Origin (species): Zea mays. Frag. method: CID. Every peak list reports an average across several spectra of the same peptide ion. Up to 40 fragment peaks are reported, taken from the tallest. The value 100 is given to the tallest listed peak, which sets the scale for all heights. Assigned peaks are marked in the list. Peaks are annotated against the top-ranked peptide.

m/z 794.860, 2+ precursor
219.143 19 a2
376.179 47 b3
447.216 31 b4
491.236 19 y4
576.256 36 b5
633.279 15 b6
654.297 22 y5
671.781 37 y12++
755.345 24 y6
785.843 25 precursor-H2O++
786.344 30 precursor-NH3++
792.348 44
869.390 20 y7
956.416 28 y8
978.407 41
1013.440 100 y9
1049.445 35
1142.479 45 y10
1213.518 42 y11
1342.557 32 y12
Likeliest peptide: FVEAEGSNTYNTEK
ID confidence: firm, 99%
PTMs: none
Formula: C68H101N17O27
Theoretical neutral mass: 1587.7053 Da
Share of listed intensity explained: 83%